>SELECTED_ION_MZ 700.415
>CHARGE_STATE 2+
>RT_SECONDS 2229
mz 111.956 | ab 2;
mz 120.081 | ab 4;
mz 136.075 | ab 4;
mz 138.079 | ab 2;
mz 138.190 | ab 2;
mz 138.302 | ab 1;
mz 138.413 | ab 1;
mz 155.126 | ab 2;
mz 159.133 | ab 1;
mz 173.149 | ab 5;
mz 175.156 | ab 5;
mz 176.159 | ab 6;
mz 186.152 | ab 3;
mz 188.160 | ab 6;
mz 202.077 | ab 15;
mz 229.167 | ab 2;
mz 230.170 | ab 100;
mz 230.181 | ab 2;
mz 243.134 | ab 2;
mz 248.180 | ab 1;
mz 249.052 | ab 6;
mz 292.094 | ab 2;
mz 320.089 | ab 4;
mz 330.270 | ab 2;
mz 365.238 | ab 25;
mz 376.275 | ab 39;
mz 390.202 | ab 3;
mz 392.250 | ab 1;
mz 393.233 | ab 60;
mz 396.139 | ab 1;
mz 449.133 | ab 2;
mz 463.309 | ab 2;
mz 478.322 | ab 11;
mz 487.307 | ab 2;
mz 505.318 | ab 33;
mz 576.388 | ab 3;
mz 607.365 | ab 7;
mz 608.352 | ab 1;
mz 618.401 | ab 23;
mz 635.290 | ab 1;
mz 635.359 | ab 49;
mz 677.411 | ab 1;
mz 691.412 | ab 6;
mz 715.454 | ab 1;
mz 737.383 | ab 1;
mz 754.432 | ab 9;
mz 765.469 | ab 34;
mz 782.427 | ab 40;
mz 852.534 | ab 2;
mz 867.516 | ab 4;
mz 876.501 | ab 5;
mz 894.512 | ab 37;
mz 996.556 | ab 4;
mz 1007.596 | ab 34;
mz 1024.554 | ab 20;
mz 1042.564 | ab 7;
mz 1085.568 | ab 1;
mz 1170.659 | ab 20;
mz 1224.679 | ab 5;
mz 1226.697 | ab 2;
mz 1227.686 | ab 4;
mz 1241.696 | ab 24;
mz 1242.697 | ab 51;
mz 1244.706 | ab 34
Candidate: (+229.16)-YIEFIEK(+229.16), probability 90% or (+229.16)-YLEFLEK(+229.16), probability 10%
I/L variants: identical fragment masses.
PTMs: a TMT 6/10/11-plex tag on the N-terminus and a TMT 6/10/11-plex tag on K7 | Molecular formula: C62[13C]8H108N10[15N]2O17 | Monoisotopic mass: 1398.8164 Da | Share of listed intensity explained: 69% | Cleavages seen: 6 of 6 | Residues the ladder does not order: none
Annotated peaks, assuming the first: 120.081 -> immonium F | 136.075 -> immonium Y | 230.170 -> tag ion | 243.134 -> IE internal | 365.238 -> a1 | 376.275 -> y1 | 390.202 -> IEF internal | 393.233 -> b1 | 478.322 -> a2 | 487.307 -> y2-18 | 505.318 -> y2 | 607.365 -> a3 | 618.401 -> y3 | 635.359 -> b3 | 691.412 -> precursor-18^2 | 754.432 -> a4 | 765.469 -> y4 | 782.427 -> b4 | 876.501 -> y5-18 | 894.512 -> y5 | 996.556 -> a6 | 1007.596 -> y6 | 1024.554 -> b6

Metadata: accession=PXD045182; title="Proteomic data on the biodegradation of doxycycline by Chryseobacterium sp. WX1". This one is from Chryseobacterium sp. P567. Conditions of this sample: strain: WX1; material: cells; time: 24 h; medium: doxycycline degradation medium. The proteins had been digested by trypsin. The measurements used Orbitrap Exploris 480 as the mass spectrometer and HCD for fragmentation.